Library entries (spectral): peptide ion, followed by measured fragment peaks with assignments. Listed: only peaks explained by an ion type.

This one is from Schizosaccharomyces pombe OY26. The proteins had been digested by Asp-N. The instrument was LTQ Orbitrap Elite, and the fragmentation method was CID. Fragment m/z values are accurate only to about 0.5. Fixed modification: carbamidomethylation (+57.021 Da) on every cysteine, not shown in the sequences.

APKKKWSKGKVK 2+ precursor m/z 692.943
[297.1,13][b3] [431.3,9][y4] [535.9,28][y9-H2O^2+] [545.0,21][y9^2+] [553.3,19][b5]
[570.3,22][b10^2+] [608.9,67][y10^2+] [620.0,100][b11^2+] [646.4,22][y6] [657.5,40][y11^2+]
[721.4,10][b6-H2O] [739.5,18][b6] [832.4,57][y7] [954.5,15][b8] [960.5,47][y8]
[961.5,24][y8 M+1] [1070.6,10][y9-H2O] [1088.6,39][y9] [1089.7,22][y9 M+1] [1139.6,9][b10]
Estimated confidence: almost certain, 99%

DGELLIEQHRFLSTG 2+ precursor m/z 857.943
[680.4,38][y6] [726.6,72][b12^2+] [770.6,75][b7] [772.3,32][y13^2+] [800.5,49][y14^2+ or y7-NH3]
[817.4,73][y7] [818.4,36][y7 M+1] [945.5,51][y8] [1074.6,100][y9] [1075.6,38][y9 M+1]
[1187.7,73][y10] [1188.8,33][y10 M+1]
Estimated confidence: almost certain, 99%

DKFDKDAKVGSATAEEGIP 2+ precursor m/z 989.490
[506.1,3][b4] [634.3,1][b5] [731.3,3][b6-H2O] [802.4,1][b7-H2O] [874.5,6][y9]
[875.8,10][b17^2+] [932.3,100][y18^2+ or b18^2+] [948.4,4][b8] [1047.5,5][b9] [1048.5,2][b9 M+1]
[1191.6,2][b11] [1229.6,2][y13] [1472.8,2][y15] [1473.8,2][y15 M+1]
Estimated confidence: almost certain, 98%

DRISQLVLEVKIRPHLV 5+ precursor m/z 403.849
[272.1,9][b2] [321.3,9][y8^3+] [435.1,56][y11^3+] [472.9,100][y12^3+] [481.3,4][y8^2+]
[600.3,6][b5] [602.6,18][y10^2+]
Estimated confidence: almost certain, 99%